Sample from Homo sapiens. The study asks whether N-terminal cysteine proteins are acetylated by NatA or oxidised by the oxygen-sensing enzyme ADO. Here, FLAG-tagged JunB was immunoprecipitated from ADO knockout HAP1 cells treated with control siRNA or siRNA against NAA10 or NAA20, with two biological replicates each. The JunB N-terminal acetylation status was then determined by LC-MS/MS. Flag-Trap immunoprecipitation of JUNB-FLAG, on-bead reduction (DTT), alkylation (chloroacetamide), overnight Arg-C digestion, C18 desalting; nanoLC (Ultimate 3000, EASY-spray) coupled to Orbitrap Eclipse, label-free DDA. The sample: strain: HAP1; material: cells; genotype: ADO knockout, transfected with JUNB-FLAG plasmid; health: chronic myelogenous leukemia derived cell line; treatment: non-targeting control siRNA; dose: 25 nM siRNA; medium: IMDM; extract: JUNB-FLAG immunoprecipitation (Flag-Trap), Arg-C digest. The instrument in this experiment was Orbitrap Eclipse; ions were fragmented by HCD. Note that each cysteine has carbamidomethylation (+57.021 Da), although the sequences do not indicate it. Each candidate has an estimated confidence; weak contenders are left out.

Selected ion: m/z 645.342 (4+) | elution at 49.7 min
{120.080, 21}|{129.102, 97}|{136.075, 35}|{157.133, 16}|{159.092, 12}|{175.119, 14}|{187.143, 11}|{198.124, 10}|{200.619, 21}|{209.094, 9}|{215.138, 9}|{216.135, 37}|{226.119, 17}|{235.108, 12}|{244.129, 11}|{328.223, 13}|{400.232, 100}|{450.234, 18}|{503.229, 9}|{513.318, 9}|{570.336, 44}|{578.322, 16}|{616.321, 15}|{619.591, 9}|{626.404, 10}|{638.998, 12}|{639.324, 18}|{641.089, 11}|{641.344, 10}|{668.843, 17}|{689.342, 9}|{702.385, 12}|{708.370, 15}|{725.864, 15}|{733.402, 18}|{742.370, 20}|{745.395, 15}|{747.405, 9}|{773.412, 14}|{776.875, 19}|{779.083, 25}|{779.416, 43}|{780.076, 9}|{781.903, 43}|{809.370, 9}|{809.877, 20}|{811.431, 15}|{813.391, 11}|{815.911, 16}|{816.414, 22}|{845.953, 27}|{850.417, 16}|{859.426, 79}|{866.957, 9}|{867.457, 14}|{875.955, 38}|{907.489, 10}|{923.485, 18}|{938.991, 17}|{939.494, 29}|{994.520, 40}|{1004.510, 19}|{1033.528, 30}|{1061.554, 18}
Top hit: DKTIIMWKLTRDETNYGIPQR (99%)
Formula: C114H184N32O34S | Protein match: Small ribosomal subunit protein RACK1 (RACK1, P63244) | Neutral mass: 2577.339 Da
Assigned peaks: 175.12 (y1), 400.23 (y3), 200.62 (y3^2), 513.32 (y4), 570.34 (y5), 733.40 (y6), 781.90 (y13^2), 845.95 (y14^2), 938.99 (y15^2), 1004.51 (y16^2), 745.40 (y18^3), 779.08 (y19^3), 244.13 (b2), 702.39 (b6), 923.49 (b15^2), 1033.53 (b17^2), 689.34 (b17^3), 226.12 (b2-18), 216.14 (a2), 641.09 (parent-17^4), 328.22 (TII internal), 136.08 (Imm-Y), 159.09 (Imm-W), 641.34 (parent-17^4+i), 779.42 (y19^3+i), 939.49 (y15^2+i)